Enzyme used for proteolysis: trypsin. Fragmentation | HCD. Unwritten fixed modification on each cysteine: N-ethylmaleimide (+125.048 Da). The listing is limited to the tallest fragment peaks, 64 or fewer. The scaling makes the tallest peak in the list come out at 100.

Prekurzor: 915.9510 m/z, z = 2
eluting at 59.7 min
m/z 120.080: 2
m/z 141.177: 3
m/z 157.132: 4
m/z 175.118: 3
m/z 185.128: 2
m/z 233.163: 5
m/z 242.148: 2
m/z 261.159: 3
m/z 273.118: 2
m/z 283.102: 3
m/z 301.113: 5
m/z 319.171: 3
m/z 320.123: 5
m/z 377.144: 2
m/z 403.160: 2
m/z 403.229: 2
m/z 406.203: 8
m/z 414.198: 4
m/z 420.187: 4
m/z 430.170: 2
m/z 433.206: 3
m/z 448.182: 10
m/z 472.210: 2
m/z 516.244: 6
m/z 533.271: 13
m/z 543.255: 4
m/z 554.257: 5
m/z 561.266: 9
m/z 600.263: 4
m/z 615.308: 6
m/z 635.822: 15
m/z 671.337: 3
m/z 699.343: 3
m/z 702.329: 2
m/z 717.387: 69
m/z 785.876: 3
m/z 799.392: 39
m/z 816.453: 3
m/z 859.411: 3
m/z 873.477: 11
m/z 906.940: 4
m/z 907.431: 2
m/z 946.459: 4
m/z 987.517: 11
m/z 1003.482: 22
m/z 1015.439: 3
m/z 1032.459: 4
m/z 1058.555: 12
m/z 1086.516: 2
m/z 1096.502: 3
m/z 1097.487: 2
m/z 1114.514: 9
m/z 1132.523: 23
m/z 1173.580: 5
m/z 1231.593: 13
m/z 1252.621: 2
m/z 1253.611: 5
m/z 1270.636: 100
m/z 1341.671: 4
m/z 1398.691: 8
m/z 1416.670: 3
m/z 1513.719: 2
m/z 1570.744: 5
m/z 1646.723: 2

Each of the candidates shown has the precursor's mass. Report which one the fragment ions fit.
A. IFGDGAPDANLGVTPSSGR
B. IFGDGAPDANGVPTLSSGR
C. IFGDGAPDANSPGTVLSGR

The answer is B.

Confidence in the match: firm, 99%
Matched peaks:
175.118 → y1
319.171 → y3
406.203 → y4
717.387 → y7
816.453 → y8
873.477 → y9
987.517 → y10
1058.555 → y11
1173.580 → y12
1270.636 → y13
635.822 → y13 2+
1341.671 → y14
671.337 → y14 2+
1398.691 → y15
1513.719 → y16
1570.744 → y17
785.876 → y17 2+
859.411 → y18 2+
261.159 → b2
433.206 → b4
561.266 → b6
1015.439 → b11
1114.514 → b12
1252.621 → y13-H2O
1253.611 → y13-NH3
543.255 → b6-H2O
1096.502 → b12-H2O
1097.487 → b12-NH3
233.163 → a2
533.271 → a6
1086.516 → a12
906.940 → parent-H2O 2+
907.431 → parent-NH3 2+
301.113 → DAN internal
320.123 → FGD internal
377.144 → FGDG internal
554.257 → PDANGV internal
120.080 → F immonium